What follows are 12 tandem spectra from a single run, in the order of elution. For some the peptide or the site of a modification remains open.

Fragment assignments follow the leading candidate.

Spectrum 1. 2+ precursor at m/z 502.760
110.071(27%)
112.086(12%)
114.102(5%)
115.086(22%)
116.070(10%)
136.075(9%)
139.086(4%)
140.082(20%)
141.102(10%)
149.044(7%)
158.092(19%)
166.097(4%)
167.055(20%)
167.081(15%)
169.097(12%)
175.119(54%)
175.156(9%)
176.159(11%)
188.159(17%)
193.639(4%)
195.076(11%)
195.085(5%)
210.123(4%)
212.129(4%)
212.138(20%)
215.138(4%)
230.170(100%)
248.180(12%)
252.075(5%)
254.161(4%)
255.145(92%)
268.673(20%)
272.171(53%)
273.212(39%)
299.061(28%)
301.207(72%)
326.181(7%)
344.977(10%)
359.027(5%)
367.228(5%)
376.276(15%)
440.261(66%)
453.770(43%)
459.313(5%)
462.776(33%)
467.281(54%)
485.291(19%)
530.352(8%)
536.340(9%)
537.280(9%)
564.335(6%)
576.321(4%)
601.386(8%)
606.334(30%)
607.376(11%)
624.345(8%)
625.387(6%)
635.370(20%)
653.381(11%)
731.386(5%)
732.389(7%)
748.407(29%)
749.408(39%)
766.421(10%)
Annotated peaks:
ion	m/z
y1 +R	175.119
y2 +P	272.171
y4 +PA	440.261
b1 +[TMT6plex]-A	301.207
y1-NH3	158.092
y2-H2O	254.161
y2-NH3	255.145
y3-NH3	326.181
y6-H3PO4	606.334
b3-H3PO4	467.281
b4-H3PO4	564.335
b5-H3PO4	635.370
a1	273.212
precursor-H3PO4++	453.770
int(PA-CO)	141.102
int(PA)	169.097
immonium R-NH3	112.086
cleaved tag	230.170
Suggested sequence: [TMT6plex]-APS[Phospho]PAPR
Estimated confidence: 0.85
Formula: C38[13C]4H71N11[15N]O14P

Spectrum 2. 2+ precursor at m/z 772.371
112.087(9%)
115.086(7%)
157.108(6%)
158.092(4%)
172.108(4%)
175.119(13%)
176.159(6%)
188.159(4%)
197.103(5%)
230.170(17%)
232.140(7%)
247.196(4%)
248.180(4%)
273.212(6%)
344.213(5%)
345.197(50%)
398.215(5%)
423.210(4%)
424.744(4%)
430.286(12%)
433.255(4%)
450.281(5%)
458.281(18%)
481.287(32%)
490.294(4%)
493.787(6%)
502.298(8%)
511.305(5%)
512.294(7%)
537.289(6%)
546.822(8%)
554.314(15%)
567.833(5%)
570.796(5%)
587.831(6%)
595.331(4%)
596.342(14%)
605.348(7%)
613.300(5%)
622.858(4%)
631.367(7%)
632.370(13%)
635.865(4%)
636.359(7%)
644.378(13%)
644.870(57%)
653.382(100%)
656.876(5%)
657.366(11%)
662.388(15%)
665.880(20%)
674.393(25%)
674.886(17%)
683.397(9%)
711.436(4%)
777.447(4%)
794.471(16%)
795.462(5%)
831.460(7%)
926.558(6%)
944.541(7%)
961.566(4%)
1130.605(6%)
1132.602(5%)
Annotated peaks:
ion	m/z
y1 +R	175.119
y2 +G	232.140
b1 +[TMT6plex]-D	345.197
b2 +I	458.281
b4 +PR	711.436
y1-H2O	157.108
y1-NH3	158.092
y5-H3PO4	554.314
b5-H3PO4	794.471
a2	430.286
immonium R-NH3	112.087
cleaved tag	230.170
Suggested sequence: [TMT6plex]-DIPRT[Phospho]PS[Phospho]RGR
Estimated confidence: 0.85
Formula: C55[13C]4H105N20[15N]O23P2
Protein match: Serine/arginine repetitive matrix protein 2 (SRRM2, Q9UQ35)
Protein positions: 1468-1477

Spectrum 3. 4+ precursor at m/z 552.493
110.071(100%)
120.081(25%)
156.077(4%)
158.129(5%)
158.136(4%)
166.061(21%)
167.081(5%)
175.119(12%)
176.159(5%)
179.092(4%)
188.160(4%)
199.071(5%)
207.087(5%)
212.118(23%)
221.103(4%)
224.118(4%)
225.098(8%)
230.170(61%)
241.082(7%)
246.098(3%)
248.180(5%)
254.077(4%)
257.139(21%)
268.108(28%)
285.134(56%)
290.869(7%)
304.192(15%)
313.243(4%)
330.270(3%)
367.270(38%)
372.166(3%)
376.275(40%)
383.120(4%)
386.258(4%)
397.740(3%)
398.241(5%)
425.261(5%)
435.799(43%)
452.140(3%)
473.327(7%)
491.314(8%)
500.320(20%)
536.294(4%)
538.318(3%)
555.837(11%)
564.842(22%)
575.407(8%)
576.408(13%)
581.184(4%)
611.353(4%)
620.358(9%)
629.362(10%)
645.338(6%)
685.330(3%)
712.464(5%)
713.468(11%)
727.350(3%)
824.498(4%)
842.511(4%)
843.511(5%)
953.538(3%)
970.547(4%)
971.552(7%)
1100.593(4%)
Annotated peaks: nothing assigned
Suggested sequence: not identified

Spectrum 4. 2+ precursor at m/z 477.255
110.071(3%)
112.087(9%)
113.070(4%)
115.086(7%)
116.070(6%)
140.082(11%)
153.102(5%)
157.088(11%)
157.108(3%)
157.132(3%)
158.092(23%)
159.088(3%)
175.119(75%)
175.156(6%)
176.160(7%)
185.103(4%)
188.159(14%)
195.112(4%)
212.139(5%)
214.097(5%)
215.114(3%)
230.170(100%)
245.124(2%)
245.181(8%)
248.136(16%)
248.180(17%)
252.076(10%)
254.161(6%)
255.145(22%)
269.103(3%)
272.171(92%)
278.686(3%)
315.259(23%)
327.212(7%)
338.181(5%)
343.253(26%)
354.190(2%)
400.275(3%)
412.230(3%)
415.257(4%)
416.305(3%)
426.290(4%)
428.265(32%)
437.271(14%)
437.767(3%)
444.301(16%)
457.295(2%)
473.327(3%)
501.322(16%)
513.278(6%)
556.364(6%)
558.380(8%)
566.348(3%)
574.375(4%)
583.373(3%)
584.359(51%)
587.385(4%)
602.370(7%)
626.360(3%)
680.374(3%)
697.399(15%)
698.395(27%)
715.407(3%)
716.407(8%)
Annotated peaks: nothing assigned
Suggested sequence: none found

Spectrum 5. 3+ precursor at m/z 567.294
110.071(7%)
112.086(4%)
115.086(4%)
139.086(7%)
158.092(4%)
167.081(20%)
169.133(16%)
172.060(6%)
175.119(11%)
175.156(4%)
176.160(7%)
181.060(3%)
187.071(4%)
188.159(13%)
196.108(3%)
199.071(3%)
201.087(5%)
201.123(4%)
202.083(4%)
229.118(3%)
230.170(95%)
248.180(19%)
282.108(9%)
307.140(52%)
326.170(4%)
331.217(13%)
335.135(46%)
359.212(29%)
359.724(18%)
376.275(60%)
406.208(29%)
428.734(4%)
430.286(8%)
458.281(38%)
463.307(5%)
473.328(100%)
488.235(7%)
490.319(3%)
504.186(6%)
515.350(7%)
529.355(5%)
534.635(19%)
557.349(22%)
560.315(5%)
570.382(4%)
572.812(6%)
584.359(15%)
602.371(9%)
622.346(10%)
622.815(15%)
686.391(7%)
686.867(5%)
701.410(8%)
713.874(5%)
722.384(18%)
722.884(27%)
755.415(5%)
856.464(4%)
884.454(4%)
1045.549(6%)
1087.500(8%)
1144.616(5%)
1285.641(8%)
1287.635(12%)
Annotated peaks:
ion	m/z
y1 +K[TMT6plex]	376.275
y4++ +GER	359.724
b1 +[TMT6plex]-E	359.212
b2 +V	458.281
b3 +V	557.349
b4 +E	686.391
y2-NH3	515.350
y4-NH3	701.410
y7-H3PO4	1045.549
y8-H3PO4	1144.616
y8-H3PO4++	572.812
y9-H3PO4++	622.346
b5-H3PO4	755.415
b6-H3PO4	884.454
a2	430.286
a3	529.355
precursor-H3PO4+++	534.635
immonium R-NH3	112.086
cleaved tag	230.170
Suggested sequence: [TMT6plex]-EVVES[Phospho]EGERK[TMT6plex]
Estimated confidence: 0.99
Formula: C63[13C]8H121N16[15N]2O27P
Protein match: SWI/SNF complex subunit SMARCC2 (SMARCC2, Q8TAQ2)
Protein positions: 837-846

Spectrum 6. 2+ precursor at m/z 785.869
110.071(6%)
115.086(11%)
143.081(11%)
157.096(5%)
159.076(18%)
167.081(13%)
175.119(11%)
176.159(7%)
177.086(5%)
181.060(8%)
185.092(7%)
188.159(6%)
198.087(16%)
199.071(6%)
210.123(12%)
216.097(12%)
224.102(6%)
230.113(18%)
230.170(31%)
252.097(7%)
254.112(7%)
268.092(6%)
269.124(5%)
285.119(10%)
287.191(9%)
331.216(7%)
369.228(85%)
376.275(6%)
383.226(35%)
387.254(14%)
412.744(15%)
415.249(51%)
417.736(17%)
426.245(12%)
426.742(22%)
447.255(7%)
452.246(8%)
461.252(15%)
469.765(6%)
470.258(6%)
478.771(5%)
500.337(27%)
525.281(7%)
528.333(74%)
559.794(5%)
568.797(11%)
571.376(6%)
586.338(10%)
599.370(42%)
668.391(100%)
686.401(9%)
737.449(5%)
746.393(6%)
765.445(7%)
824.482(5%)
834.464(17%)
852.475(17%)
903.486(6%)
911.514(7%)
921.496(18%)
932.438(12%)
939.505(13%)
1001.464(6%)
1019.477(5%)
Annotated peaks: nothing assigned
Suggested sequence: unknown

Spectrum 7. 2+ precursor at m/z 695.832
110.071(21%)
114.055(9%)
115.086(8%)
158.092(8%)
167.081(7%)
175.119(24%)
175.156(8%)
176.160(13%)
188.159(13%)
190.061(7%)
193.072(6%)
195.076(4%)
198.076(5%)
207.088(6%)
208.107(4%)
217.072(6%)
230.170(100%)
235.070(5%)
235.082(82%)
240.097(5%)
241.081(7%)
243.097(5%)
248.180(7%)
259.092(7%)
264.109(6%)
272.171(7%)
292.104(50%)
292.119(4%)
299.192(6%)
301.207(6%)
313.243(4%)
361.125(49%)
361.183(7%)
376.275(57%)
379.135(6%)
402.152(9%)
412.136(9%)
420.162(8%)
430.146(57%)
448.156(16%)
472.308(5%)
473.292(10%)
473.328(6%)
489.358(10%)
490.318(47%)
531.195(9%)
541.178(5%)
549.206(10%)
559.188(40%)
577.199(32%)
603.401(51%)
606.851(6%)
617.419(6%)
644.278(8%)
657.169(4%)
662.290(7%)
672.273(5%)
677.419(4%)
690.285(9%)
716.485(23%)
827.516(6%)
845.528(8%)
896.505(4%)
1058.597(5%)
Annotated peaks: nothing assigned
Suggested sequence: no confident match

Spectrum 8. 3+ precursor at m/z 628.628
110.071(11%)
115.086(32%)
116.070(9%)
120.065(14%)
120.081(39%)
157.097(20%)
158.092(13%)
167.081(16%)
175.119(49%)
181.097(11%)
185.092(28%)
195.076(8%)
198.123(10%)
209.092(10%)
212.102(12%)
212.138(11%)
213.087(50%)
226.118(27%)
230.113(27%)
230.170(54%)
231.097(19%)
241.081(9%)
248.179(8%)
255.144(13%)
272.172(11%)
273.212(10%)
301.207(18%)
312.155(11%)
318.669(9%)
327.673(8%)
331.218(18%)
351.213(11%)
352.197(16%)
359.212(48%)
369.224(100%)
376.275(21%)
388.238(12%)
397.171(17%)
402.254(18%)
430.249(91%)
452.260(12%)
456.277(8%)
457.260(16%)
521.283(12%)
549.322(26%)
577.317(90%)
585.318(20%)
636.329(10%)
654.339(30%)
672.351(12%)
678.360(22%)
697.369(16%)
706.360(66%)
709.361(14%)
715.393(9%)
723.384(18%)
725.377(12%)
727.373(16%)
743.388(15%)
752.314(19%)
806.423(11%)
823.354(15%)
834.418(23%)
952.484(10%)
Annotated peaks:
ion	m/z
y1 +R	175.119
y2 +P	272.172
y3 +P	369.224
b1 +[TMT6plex]-E	359.212
b2 +A	430.249
b3 +F	577.317
b4 +E	706.360
b5 +Q	834.418
y1-NH3	158.092
y2-NH3	255.144
y3-H2O	351.213
y3-NH3	352.197
y4-H3PO4	452.260
y7-H3PO4	727.373
y9-H3PO4	952.484
a1	331.218
a2	402.254
a3	549.322
a4	678.360
a5	806.423
int(QP-CO)	198.123
int(QT-H2O)	212.102
int(QP)	226.118
int(QT)	230.113
immonium F	120.081
cleaved tag	230.170
Suggested sequence: [TMT6plex]-EAFEQPQTSST[Phospho]PPR
Estimated confidence: 0.75
Could also be: [TMT6plex]-EAFEQPQTSS[Phospho]TPPR (0.10); [TMT6plex]-EAFEQPQTS[Phospho]STPPR (0.05)
The fragments leave the site open.
Protein match: Dual specificity mitogen-activated protein kinase kinase 6 (MAP2K6, P52564)
Protein positions: 18-31

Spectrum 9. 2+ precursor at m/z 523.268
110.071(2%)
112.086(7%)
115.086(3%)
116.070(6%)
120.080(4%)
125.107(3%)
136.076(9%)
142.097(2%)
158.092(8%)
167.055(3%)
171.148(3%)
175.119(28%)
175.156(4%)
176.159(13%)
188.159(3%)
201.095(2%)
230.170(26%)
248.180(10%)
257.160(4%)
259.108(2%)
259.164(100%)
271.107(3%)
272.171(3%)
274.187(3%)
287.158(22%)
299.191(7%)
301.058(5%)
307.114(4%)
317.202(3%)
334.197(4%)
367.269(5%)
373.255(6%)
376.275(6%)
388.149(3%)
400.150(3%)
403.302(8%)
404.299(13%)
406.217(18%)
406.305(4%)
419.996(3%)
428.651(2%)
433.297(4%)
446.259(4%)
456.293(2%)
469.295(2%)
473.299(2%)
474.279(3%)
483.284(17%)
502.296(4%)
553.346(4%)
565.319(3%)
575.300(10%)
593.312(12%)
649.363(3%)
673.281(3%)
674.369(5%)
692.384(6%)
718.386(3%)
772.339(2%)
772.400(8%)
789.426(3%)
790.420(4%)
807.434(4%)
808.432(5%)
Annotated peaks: nothing assigned
Suggested sequence: no peptide assigned

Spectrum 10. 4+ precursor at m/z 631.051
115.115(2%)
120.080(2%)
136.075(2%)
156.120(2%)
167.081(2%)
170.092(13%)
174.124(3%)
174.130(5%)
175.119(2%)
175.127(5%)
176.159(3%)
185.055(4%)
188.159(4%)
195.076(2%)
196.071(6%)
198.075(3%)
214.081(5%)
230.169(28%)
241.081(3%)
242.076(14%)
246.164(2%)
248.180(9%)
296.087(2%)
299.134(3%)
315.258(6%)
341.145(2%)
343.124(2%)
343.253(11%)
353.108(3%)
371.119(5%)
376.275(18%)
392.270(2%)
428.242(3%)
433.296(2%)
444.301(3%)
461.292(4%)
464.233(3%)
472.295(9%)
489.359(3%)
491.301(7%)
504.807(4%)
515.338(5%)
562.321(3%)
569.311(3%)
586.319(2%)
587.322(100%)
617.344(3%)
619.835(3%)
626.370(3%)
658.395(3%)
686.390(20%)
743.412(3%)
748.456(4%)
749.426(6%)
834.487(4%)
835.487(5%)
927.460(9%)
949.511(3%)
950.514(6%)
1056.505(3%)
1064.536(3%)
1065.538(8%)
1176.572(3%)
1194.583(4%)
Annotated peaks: nothing assigned
Suggested sequence: no peptide assigned

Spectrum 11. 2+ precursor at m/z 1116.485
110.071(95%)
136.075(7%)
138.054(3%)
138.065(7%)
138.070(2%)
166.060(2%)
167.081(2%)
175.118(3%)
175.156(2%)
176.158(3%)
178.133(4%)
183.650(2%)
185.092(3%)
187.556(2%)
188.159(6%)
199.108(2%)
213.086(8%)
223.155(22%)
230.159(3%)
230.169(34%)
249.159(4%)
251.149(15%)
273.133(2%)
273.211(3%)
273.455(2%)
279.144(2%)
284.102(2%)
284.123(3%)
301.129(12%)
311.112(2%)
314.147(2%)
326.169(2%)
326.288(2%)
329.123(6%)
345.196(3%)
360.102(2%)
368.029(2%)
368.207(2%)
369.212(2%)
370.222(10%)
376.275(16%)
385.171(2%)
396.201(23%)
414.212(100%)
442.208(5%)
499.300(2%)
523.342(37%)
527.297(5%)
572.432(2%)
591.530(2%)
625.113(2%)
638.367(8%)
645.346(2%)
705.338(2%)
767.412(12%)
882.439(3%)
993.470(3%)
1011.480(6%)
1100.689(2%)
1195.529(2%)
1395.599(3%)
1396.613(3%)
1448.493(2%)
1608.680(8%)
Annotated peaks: nothing assigned
Suggested sequence: not identified

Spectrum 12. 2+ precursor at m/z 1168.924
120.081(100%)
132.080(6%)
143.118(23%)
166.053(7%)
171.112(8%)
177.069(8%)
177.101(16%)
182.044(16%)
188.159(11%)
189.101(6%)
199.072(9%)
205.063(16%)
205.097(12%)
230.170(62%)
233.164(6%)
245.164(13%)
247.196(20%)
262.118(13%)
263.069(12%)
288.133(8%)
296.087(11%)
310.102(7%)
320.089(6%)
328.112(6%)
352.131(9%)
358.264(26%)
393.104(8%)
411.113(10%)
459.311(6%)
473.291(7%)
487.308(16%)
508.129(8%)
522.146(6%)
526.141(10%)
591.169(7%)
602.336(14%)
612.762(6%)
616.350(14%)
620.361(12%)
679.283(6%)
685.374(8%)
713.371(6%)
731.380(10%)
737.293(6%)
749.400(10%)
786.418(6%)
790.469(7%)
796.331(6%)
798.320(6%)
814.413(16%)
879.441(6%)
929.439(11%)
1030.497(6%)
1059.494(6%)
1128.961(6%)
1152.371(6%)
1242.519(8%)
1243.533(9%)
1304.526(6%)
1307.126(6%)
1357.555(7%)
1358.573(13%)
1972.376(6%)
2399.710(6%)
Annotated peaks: nothing assigned
Suggested sequence: unknown

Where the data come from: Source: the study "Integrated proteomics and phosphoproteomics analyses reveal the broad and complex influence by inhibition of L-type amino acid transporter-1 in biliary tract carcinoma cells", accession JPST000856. Origin (species): Homo sapiens. Recorded for this sample: strain: KKU-100; material: biliary tract cancer cells; extract: IMAC phosphopeptide enrichment. Enzyme: trypsin. Spectrometer: Q Exactive.